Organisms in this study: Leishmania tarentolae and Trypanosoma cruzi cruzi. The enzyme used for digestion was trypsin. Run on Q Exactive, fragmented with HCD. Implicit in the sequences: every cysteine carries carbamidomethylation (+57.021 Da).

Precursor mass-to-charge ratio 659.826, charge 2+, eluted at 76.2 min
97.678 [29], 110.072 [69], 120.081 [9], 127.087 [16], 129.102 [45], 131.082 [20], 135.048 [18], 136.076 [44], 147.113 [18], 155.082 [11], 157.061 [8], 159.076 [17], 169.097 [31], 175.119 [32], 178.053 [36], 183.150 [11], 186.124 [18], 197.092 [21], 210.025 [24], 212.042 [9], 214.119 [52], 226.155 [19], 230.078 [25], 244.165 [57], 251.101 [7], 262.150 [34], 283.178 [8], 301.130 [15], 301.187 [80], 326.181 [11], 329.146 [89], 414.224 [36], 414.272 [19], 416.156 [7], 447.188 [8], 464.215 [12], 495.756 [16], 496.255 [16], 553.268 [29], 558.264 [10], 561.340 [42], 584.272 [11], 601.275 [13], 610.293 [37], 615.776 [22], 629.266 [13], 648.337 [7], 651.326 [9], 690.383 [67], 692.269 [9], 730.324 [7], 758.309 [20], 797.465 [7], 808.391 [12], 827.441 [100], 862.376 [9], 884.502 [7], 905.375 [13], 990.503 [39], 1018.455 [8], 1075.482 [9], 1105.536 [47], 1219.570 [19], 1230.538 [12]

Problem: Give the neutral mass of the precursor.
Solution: Subtract 1.00728 from the m/z and multiply the result by 2: 1317.637 Da.

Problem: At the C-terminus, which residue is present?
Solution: Lysine [K].

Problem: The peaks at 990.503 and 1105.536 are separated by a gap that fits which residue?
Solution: The residue matching the gap of 115.033 is aspartate (D), residue mass 115.027.

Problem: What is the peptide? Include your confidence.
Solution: VNDYHEFLGPK
Match confidence: very strong
Alternatives: none close

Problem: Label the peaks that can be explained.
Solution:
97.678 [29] [n/a], 110.072 [69] [H immonium], 120.081 [9] [F immonium], 127.087 [16] [int. GP-CO], 129.102 [45] [y1-H2O], 131.082 [20] [n/a], 135.048 [18] [n/a], 136.076 [44] [Y immonium], 147.113 [18] [y1], 155.082 [11] [int. GP], 157.061 [8] [n/a], 159.076 [17] [n/a], 169.097 [31] [n/a], 175.119 [32] [n/a], 178.053 [36] [n/a], 183.150 [11] [n/a], 186.124 [18] [a2], 197.092 [21] [b2-NH3], 210.025 [24] [n/a], 212.042 [9] [n/a], 214.119 [52] [b2], 226.155 [19] [y2-H2O], 230.078 [25] [int. ND], 244.165 [57] [y2], 251.101 [7] [n/a], 262.150 [34] [n/a], 283.178 [8] [y3-H2O], 301.130 [15] [int. YH], 301.187 [80] [y3], 326.181 [11] [n/a], 329.146 [89] [b3], 414.224 [36] [y7 2+], 414.272 [19] [y4], 416.156 [7] [int. DYH], 447.188 [8] [n/a], 464.215 [12] [n/a], 495.756 [16] [y8 2+], 496.255 [16] [y8 2+ M+1], 553.268 [29] [y9 2+], 558.264 [10] [n/a], 561.340 [42] [y5], 584.272 [11] [n/a], 601.275 [13] [a5], 610.293 [37] [y10 2+], 615.776 [22] [n/a], 629.266 [13] [b5], 648.337 [7] [n/a], 651.326 [9] [n/a], 690.383 [67] [y6], 692.269 [9] [n/a], 730.324 [7] [n/a], 758.309 [20] [b6], 797.465 [7] [n/a], 808.391 [12] [n/a], 827.441 [100] [y7], 862.376 [9] [n/a], 884.502 [7] [n/a], 905.375 [13] [b7], 990.503 [39] [y8], 1018.455 [8] [b8], 1075.482 [9] [b9], 1105.536 [47] [y9], 1219.570 [19] [y10], 1230.538 [12] [n/a]

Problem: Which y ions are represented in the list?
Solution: y1, y2, y3, y4, y5, y6, y7, y8, y9 and y10.

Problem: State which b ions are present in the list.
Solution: b2, b3, b5, b6, b7, b8 and b9.

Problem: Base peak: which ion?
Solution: What appears at m/z 827.441 is y7, namely the last 7 residues (HEFLGPK), charge 1+.

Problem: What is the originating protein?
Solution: Letm1 RBD domain-containing protein (LtaPh_2117900, A0A640KLU7, Leishmania tarentolae), residues 292 to 302.